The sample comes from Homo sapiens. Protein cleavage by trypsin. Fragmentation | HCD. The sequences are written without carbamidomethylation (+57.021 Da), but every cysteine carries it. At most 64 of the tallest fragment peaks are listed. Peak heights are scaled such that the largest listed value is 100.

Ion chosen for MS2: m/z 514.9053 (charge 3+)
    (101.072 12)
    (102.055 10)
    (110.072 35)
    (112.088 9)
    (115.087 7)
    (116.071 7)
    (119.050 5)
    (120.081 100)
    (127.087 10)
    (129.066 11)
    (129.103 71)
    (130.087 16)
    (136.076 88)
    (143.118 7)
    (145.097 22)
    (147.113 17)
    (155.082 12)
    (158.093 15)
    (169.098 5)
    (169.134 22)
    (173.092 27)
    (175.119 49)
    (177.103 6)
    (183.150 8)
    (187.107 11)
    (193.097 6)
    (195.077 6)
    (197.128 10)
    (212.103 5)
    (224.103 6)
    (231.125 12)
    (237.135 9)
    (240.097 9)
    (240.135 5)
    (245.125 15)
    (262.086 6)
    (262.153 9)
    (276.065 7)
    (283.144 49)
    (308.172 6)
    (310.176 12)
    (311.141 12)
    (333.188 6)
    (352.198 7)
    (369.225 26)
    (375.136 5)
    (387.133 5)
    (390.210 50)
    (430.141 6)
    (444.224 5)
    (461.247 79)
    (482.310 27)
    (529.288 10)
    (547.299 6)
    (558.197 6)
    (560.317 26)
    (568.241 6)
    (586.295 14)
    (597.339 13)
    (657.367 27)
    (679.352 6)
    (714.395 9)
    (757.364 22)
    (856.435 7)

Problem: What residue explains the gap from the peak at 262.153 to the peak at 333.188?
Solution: gap=71.035; residue=alanine (A); residue mass=71.037

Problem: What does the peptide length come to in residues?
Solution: 14 residues in total.

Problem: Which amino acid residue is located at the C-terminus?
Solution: R, that is, arginine.

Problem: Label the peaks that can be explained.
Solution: 175.119 y1 +R, 262.153 y2 +S, 333.188 y3 +A, 390.210 y4 +G, 461.247 y5 +A, 231.125 y5^2+, 560.317 y6 +V, 657.367 y7 +P, 714.395 y8 +G, 311.141 b2 +FY, 568.241 b4 +EQ, 158.093 y1-NH3, 245.125 y2-NH3, 444.224 y5-NH3, 283.144 a2, 127.087 internal GP-CO, 129.066 internal AG, 155.082 internal GP, 169.134 internal PV-CO, 197.128 internal PV, 262.086 internal M(ox)N, 101.072 Q immonium, 102.055 E immonium, 112.088 R-NH3 immonium, 120.081 F immonium, 136.076 Y immonium

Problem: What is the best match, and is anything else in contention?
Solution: FYEQM(ox)NGPVAGASR
P(correct): 99%

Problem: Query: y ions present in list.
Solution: y1, y2, y3, y4, y5, y6, y7 and y8.

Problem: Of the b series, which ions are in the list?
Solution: b2 and b4.